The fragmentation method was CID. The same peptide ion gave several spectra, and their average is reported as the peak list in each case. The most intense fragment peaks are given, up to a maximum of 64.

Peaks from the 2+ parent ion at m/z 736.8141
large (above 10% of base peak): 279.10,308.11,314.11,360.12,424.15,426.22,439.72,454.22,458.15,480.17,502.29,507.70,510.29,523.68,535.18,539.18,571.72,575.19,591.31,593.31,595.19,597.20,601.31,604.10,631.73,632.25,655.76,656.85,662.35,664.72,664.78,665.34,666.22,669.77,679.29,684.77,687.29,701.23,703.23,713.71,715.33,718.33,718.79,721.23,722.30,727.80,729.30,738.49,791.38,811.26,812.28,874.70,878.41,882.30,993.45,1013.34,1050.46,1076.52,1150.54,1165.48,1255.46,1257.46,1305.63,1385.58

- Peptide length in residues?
  The peptide is 14 residues long.

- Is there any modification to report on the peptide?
  Nope.

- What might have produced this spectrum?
  * SGYDGDSEAMEIAK	99%

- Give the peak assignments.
  1050.46 y10, 1165.48 y11, 878.41 y8, 993.45 y9, 791.38 y7, 664.78 y12^2, 595.19 b6, 662.35 y6, 882.30 b9, 308.11 b3, 480.17 b5, 1013.34 b10, 1255.46 b12, 591.31 y5, 655.76 y12-H2O^2, 811.26 b8, 727.80 p-H2O^2, 812.28 b8 13C, 684.77 y13-NH3^2, 1385.58 y13, 279.10 internal-YD

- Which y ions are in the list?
  y5, y6, y7, y8, y9, y10, y11, y12 and y13.